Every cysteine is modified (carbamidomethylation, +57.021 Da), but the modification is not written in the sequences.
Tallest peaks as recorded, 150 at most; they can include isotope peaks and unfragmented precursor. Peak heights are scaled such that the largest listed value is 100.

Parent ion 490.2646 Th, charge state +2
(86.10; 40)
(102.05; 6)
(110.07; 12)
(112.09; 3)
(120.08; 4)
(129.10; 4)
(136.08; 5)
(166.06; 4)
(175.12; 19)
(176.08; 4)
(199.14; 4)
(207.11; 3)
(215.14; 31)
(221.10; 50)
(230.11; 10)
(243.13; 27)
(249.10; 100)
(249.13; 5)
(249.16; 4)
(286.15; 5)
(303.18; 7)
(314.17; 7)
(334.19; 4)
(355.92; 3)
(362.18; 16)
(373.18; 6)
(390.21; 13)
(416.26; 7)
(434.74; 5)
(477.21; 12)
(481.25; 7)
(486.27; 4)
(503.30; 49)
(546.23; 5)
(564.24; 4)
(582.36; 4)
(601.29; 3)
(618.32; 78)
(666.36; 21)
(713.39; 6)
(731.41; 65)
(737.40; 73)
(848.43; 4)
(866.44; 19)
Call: LEAYISQR, probability 0.99
Formula: C43H70N12O14 | Calculated mass: 978.5134 Da | Mass error: +1.2 ppm | Share of listed intensity explained: 45% | Protein match: Rhoptry neck protein 2 (RON2, B6KV60) | Species: Toxoplasma gondii | Order taken from the database: none
Peaks accounted for: 86.10 (imm(L/I)), 102.05 (imm(E)), 112.09 (imm(R-NH3)), 136.08 (imm(Y)), 175.12 (y_1+), 215.14 (a_2+), 243.13 (b_2+), 286.15 (y_2-NH3+), 303.18 (y_2+), 314.17 (b_3+), 373.18 (y_3-NH3+), 390.21 (y_3+), 486.27 (y_4-NH3+), 503.30 (y_4+), 666.36 (y_5+), 737.40 (y_6+), 848.43 (y_7-H2O+), 866.44 (y_7+)

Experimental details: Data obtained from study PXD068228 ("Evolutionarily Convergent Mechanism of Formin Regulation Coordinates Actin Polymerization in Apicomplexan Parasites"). organism=Toxoplasma gondii ME49. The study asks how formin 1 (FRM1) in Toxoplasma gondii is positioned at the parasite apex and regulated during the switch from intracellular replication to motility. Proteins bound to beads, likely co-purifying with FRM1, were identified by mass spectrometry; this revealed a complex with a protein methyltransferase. Digest: trypsin. Instrument: Orbitrap Eclipse.